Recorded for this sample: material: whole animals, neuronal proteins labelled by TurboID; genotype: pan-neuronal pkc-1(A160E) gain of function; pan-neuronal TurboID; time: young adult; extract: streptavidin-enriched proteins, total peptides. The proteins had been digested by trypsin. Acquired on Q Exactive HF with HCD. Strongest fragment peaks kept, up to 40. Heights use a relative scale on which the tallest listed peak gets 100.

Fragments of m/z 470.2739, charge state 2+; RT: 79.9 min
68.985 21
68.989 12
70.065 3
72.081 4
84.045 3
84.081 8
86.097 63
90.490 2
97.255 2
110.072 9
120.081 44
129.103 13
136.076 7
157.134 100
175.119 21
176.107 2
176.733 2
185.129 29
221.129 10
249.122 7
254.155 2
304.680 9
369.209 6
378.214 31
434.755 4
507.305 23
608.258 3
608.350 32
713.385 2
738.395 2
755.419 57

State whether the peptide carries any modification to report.
No, none to report.

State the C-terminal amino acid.
R, arginine.

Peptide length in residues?
Length: 8 residues.

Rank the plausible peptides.
AIFTGFKR
Certainty: 99%
Other contenders: -

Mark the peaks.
{"y1": 175.119, "y4": 507.305, "y4²⁺": 254.155, "y5": 608.350, "y5²⁺": 304.680, "y6": 755.419, "y6²⁺": 378.214, "y7²⁺": 434.755, "b2": 185.129, "y6-NH3": 738.395, "y6-H2O²⁺": 369.209, "a2": 157.134, "FT-CO internal": 221.129, "FT internal": 249.122, "imm(K-NH3)": 84.081, "imm(L/I)": 86.097, "imm(F)": 120.081}

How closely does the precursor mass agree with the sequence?
That is an error of -0.6 ppm, since the calculated m/z is 470.2742.

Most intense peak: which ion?
m/z 157.134 is a2: the first 2 residues (AI), charge 1+, minus CO.

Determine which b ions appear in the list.
b2.

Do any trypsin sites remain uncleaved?
1 in total, after K7.